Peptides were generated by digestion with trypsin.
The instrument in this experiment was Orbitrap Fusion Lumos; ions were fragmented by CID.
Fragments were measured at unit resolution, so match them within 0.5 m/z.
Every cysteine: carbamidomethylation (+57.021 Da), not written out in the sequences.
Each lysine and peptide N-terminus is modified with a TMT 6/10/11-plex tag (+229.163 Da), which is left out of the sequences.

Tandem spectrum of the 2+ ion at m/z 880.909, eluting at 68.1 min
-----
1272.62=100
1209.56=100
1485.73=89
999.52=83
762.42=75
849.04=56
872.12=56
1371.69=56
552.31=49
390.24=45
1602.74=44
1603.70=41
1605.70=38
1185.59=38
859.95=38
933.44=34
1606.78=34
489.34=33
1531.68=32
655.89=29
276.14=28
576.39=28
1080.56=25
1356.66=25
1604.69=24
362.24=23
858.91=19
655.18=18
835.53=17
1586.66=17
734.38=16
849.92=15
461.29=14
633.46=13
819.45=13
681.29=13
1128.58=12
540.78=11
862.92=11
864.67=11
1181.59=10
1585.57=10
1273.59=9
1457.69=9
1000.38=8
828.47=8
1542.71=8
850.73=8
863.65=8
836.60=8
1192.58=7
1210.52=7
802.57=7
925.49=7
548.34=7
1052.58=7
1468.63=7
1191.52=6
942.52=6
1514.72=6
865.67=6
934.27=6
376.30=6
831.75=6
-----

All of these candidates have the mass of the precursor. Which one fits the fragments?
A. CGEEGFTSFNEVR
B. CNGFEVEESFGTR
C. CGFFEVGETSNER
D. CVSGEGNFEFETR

D, peptide CVSGEGNFEFETR.

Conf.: 0.99
Interpreted peaks:
m/z 276.14: y2 +TR
m/z 552.31: y4 +FE
m/z 681.29: y5 +E
m/z 828.47: y6 +F
m/z 942.52: y7 +N
m/z 999.52: y8 +G
m/z 1128.58: y9 +E
m/z 1185.59: y10 +G
m/z 1272.62: y11 +S
m/z 1371.69: y12 +V
m/z 390.24: b1 +C
m/z 489.34: b2 +V
m/z 576.39: b3 +S
m/z 633.46: b4 +G
m/z 762.42: b5 +E
m/z 819.45: b6 +G
m/z 933.44: b7 +N
m/z 1080.56: b8 +F
m/z 1209.56: b9 +E
m/z 1356.66: b10 +F
m/z 1485.73: b11 +E
m/z 1586.66: b12 +T
m/z 925.49: y7-17
m/z 1191.52: b9-18
m/z 1192.58: b9-17
m/z 1468.63: b11-17
m/z 362.24: a1
m/z 461.29: a2
m/z 548.34: a3
m/z 734.38: a5
m/z 1052.58: a8
m/z 1181.59: a9
m/z 1457.69: a11
m/z 872.12: precursor-18^2
m/z 934.27: b7+i
m/z 1000.38: y8+i
m/z 1210.52: b9+i
m/z 1273.59: y11+i